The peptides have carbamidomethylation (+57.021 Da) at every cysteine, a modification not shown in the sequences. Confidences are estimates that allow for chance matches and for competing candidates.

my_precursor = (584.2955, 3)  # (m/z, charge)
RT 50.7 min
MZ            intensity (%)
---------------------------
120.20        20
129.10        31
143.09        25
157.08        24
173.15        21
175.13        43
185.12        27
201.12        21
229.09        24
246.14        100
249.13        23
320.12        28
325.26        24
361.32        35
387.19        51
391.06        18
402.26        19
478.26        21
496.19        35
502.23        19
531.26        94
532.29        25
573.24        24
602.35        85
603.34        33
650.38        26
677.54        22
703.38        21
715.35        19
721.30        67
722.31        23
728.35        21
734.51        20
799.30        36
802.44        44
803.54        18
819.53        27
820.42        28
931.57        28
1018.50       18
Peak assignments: 175.13 [y1], 246.14 [y2], 531.26 [y5], 602.35 [y6], 715.35 [y7], 802.44 [y8], 931.57 [y9], 496.19 [b5], 650.38 [b7], 721.30 [b8], 820.42 [b9], 157.08 [y1-H2O], 229.09 [y2-NH3], 478.26 [b5-H2O], 703.38 [b8-H2O], 1018.50 [b11-H2O], 361.32 [y3 or b8++], 532.29 [y5 M+1], 603.34 [y6 M+1], 722.31 [b8 M+1], 803.54 [y8 M+1]
Assignment: GHEATPGAVESLAGLDAR, probability 99%
Mods: none
Elemental formula: C73H119N23O27
Calculated mass: 1749.8646 Da
Share of listed intensity explained: 63%
Bond coverage: 10 of 17
Observed mass: 1749.865 Da
Order not fixed by the main ion series: G1-T5, P6-G7, G14-D16

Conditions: The sample was obtained from Mycolicibacterium smegmatis. Whole-cell proteomics of Mycobacterium smegmatis wild type and a nagA deletion mutant grown in 7H9 medium to mid-exponential phase. The study asks how loss of the GlcNAc-6-P deacetylase NagA changes cell wall related protein abundance. Sample details: material: whole cells; medium: Middlebrook 7H9; time: mid-exponential phase (OD600 0.8); genotype: nagA deletion mutant. The peptides come from proteins digested with trypsin. Measurements were performed with Orbitrap Fusion as the instrument. Fragment masses are of low resolution, good to about 0.5 m/z.